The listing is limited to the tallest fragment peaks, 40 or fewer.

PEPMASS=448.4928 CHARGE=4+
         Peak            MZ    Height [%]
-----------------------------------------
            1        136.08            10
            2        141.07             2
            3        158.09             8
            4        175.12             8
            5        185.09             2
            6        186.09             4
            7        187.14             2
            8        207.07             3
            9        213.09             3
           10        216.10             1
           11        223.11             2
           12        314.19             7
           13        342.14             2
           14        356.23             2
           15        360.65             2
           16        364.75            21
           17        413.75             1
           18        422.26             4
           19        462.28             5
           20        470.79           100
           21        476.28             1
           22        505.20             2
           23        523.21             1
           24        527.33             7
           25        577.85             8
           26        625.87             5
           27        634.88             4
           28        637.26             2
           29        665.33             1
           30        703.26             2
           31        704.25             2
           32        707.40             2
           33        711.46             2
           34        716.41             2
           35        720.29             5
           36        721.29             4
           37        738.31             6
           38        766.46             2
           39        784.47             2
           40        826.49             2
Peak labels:
y_1 +R 175.12
y_5++ 364.75
y_6++ +D 422.26
y_7++ +P 470.79
y_7+++ 314.19
y_8++ +L 527.33
y_9++ +T 577.85
y_10++ +N 634.88
y_11++ +Y 716.41
b_2 +NA 186.09
b_5 +SSY 523.21
b_6 +N 637.26
b_7 +T 738.31
y_5-NH3 711.46
y_5-NH3++ 356.23
y_6-NH3 826.49
y_6-NH3++ 413.75
y_7-NH3++ 462.28
y_10-H2O++ 625.87
y_11-H2O++ 707.40
b_4-H2O 342.14
b_5-H2O 505.20
b_7-H2O 720.29
b_7-NH3 721.29
b_12-H2O++ 665.33
a_2 158.09
internal PD-CO 185.09
internal PD 213.09
internal NT 216.10
internal PDVK(+57.02)LR 766.46
immonium Y 136.08
Leading candidate: NASSYNTLPDVK(+57.02)LRR
Chance of being right: 0.70
Alternatives: none in contention
Measured neutral mass: 1789.942 Da

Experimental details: The origin of the sample is Caenorhabditis elegans. Conditions of this sample: treatment: BS3 cross-linking; dose: 0.5 mM BS3; extract: in-gel trypsin digest of cross-linked bands. Digested with trypsin. Run on Orbitrap Ascend.